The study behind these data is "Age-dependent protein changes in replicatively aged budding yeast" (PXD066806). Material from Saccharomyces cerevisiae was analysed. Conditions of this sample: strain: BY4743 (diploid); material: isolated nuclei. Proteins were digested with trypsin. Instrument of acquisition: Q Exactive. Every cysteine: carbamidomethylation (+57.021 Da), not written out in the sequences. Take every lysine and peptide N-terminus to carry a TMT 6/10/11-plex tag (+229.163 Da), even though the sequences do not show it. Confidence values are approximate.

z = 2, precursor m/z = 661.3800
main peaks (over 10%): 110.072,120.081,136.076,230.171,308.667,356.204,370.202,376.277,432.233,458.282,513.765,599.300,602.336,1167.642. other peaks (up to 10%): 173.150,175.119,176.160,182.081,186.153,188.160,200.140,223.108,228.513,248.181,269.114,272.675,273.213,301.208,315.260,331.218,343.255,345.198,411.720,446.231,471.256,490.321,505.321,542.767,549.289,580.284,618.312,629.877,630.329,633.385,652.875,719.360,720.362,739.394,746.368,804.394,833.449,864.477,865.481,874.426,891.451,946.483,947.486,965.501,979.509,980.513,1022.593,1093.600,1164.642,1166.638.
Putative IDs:
1) LDCTINK (very likely)
Modified residues: only the fixed ones
Elemental formula: C51[13C]8H102N12[15N]2O17S
Error: -1.7 ppm
Explained intensity: 31%
Bond coverage: 6 of 6
Order taken from the database: none
Annotated peaks:
mz,ion
376.28,y1
490.32,y2
864.48,y5
979.51,y6
343.26,b1
458.28,b2
618.31,b3
719.36,b4
946.48,b6
315.26,a1
652.88,p-NH3(2+)
230.17,tag ion